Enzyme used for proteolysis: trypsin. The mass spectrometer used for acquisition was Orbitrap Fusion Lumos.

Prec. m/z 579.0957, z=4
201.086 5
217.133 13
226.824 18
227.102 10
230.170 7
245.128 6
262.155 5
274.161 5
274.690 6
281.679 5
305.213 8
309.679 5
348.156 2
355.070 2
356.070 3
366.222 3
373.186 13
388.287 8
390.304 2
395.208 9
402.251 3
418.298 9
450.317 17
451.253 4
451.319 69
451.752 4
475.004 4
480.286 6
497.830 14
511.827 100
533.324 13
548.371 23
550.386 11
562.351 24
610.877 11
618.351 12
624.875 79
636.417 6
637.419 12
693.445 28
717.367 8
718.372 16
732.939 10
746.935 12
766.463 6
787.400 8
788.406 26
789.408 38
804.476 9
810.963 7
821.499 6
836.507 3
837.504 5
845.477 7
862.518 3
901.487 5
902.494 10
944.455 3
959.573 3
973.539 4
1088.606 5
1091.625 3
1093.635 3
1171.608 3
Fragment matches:
- y1, 451.32
- y3, 693.45
- y4, 821.50
- y9²⁺, 862.52
- b1, 418.30
- b2, 533.32
- b4²⁺, 511.83
- b6²⁺, 624.88
- b8²⁺, 746.94
- b9²⁺, 810.96
- y2-H2O²⁺, 281.68
- y4-NH3, 804.48
- y4-H2O²⁺, 402.25
- a1, 390.30
- a3, 562.35
- internal-PF-CO, 217.13
- internal-PE, 227.10
- internal-PF, 245.13
- internal-PFQ, 373.19
- tag ion, 305.21
Possible identities:
  [+304.2071]-LN[+0.9840]GK[+304.2071]PEPFQLEK[+304.2071] (0.99)
PTMs: a TMTpro tag on the N-terminus, deamidation on N2, a TMTpro tag on K4 and a TMTpro tag on K12
Elemental formula: C88[13C]21H176N18[15N]6O29
Precursor error: -1.1 ppm
Explained intensity: 54%
Bonds covered: 8 of 11
From protein: Putative pseudouridylate synthase (Bd3264, Q6MIA3)
Precursor neutral mass: 2312.354 Da
Order not fixed by the main ion series: P5-E6, P7-F8, L10-E11